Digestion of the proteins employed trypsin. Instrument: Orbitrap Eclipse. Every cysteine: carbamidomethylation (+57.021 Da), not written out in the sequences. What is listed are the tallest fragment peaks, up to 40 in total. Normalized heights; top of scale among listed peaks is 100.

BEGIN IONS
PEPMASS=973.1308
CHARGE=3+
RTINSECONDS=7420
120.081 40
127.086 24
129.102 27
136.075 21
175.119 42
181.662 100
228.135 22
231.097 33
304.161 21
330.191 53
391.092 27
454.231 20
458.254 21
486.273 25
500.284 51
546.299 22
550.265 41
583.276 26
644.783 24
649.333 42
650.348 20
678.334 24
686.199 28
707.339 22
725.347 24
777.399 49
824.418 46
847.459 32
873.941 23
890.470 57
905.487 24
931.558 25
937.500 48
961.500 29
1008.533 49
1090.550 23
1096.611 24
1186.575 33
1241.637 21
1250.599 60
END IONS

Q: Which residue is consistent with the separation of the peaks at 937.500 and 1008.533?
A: Spacing 71.033 -> alanine (A), residue mass 71.037.

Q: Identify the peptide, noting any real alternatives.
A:
- VPDAALDAALAGLDCDVCEALQVM(+15.99)VER [almost certain, 99%]

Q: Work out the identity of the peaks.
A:
- y1, 175.119
- y2, 304.161
- y4, 550.265
- y5, 649.333
- y6, 777.399
- y7, 890.470
- y8, 961.500
- y9, 1090.550
- y10, 1250.599
- b5, 454.231
- b9, 824.418
- b10, 937.500
- b11, 1008.533
- internal DCD, 391.092
- internal PDAALD, 583.276